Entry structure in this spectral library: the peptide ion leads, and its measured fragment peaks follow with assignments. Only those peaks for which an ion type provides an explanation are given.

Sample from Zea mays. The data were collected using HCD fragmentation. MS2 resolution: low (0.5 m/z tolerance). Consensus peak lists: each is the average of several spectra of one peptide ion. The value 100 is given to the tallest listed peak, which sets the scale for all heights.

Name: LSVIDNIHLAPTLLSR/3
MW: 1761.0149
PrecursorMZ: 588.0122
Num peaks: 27
173.1 25 a2
175.2 7 y1
183.1 6 b2-H2O
201.1 20 b2
262.2 4 y2
282.2 15 b3-H2O
375.3 4 y3
504.5 32 y9^2
510.4 4 b5-H2O
618.1 11 y11^2
642.4 5 b6
675.5 25 y12^2
686.5 68 y6
687.5 15 y6 iso1
732.1 52 y13^2
739.5 6 y7-H2O
757.6 100 y7
758.5 25 y7 iso1
781.6 43 y14^2
825.2 53 y15^2
870.6 74 y8
871.6 20 y8 iso1
892.6 7 b8
1007.7 72 y9
1008.7 25 y9 iso1
1120.7 6 y10
1349.9 6 y12
How sure: 99%

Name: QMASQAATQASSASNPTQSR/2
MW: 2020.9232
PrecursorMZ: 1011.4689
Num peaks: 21
260.1 32 b2
314.1 39 b3-NH3
331.1 42 b3
418.2 19 b4
571.3 22 y5-NH3
588.4 99 y5
702.4 41 y6
772.4 26 b8-NH3 or y7-NH3
789.4 48 y7 or b8
860.5 34 y8
947.5 61 y9
1002.7 65 p-H2O^2
1034.6 98 y10
1035.6 33 y10 iso1
1105.6 100 y11
1106.5 27 y11 iso1
1233.6 68 y12
1234.6 24 y12 iso1
1334.7 75 y13
1335.7 34 y13 iso1
1405.8 25 y14
How sure: 99%